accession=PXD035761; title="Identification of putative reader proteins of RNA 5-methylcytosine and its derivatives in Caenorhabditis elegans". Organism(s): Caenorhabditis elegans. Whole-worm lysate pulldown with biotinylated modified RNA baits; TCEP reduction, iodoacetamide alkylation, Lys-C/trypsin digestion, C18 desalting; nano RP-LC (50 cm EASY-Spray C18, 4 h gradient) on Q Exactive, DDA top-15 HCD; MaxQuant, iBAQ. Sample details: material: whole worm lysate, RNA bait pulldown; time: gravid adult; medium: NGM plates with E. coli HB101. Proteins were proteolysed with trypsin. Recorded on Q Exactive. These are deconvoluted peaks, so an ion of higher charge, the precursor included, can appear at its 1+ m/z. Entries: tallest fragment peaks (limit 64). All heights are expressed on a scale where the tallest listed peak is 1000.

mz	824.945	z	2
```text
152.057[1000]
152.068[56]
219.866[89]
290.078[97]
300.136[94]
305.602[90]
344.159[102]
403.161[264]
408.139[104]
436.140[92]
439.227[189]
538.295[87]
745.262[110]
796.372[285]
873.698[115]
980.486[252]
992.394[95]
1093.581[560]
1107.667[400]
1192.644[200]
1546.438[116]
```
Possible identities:
1. GTGGALVLAIYDEIQ[+0.9840]K | 85%
2. anything else | 15%
Modified residues: deamidation on Q15
Molecular formula: C74H121N17O25
Explained intensity: 40%
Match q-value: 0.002
Observed mass: 1647.875 Da
Residues the ladder does not order: G1-A5, A9-I10, Y11-K16
Ion assignments: 344.16 = b5 | 408.14 = internal-YDE | 439.23 = b6-H2O | 538.30 = b7-H2O | 796.37 = y6 | 980.49 = y8 | 1093.58 = y9 | 1192.64 = y10